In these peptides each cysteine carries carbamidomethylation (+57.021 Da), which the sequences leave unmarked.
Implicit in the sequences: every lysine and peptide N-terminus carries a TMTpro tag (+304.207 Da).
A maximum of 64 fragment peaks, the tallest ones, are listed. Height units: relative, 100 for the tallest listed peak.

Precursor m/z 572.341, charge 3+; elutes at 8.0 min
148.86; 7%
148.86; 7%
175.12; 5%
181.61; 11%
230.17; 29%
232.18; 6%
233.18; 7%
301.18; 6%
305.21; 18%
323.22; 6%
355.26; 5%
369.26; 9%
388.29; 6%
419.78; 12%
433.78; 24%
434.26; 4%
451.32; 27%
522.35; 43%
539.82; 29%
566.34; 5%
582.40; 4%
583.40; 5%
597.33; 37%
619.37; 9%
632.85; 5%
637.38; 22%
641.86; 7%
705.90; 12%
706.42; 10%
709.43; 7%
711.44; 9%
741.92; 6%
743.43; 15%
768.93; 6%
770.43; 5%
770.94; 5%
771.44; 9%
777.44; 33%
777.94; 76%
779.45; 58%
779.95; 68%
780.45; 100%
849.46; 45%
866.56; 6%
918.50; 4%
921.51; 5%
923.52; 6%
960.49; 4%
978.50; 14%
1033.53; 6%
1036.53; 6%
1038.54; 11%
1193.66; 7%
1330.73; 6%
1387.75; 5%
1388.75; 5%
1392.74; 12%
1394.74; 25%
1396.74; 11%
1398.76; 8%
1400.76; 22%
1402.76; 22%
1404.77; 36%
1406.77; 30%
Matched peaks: y1 +K 451.32; y2 +A 522.35; y3 +D 637.38; y5 +PD 849.46; y6 +E 978.50; b1 2+ +K 369.26; b2 +E 866.56; b2 2+ 433.78; b4 2+ +PD 539.82; b5 +D 1193.66; b5 2+ 597.33; b6 2+ +A 632.85; y3-H2O 619.37; y6-H2O 960.49; p-H2O 3+ 566.34; tag ion 305.21
Hits:
1) KEPDDAK (confident)
Chemical formula: C57[13C]21H130N12[15N]6O23
Bonds covered: 5 of 6
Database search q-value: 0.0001
From protein: Neurofilament heavy polypeptide (NEFH, P12036)
Residues: 931-937
Neutral mass: 1714.001 Da
Residues the ladder does not order: P3-D4

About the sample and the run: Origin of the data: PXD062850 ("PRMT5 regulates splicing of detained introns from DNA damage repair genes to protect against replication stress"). The sample originates from Homo sapiens. Sample details: material: Merkel cell carcinoma cells. Protease: trypsin. Acquisition: HCD on Orbitrap Eclipse.